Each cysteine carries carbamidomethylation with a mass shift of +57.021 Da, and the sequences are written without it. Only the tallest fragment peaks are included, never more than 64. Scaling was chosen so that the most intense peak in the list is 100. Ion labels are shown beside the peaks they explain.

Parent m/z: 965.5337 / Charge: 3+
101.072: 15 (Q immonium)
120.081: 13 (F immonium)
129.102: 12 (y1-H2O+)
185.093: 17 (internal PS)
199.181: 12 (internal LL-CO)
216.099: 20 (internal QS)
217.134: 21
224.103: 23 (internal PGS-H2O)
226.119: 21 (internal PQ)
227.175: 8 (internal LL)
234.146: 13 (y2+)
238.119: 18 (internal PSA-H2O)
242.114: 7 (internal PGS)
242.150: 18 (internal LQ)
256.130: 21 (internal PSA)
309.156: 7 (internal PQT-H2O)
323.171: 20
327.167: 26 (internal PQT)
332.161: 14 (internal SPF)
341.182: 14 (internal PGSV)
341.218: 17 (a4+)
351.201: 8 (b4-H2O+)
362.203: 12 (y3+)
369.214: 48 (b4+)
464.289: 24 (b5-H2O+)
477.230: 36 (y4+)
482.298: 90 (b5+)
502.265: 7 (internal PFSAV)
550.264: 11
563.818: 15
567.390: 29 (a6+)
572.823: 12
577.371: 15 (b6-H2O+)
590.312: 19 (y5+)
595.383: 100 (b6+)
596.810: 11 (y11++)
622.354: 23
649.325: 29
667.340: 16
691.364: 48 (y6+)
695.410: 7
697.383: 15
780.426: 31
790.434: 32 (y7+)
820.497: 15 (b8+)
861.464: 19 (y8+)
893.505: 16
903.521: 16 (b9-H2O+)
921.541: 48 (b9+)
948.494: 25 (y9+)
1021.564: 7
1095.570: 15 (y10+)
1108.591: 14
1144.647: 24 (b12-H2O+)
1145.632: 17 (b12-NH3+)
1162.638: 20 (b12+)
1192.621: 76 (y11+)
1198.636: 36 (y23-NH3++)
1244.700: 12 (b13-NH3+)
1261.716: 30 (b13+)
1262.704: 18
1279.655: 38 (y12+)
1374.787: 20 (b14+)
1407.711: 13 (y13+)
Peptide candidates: {"LPSALLPQTPGSVLLQSPFSAVTLDQSK": 0.99}
Elemental formula: C131H216N32O41
Calculated monoisotopic mass: 2893.5801 Da
Precursor error: -0.3 ppm
Explained intensity: 82%
Taxon: Mus musculus
Residues whose order the peaks leave open: L1-A4, P7-Q8, P10-S12, S27-K28

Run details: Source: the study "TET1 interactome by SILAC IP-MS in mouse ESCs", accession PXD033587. Origin (species): Mus musculus. The sample: material: embryonic stem cells; silac mix: Tet1 FLAG IP (light) vs empty vector IP (heavy). Cleavage enzyme: trypsin. Spectra were recorded on LTQ Orbitrap Velos using HCD fragmentation.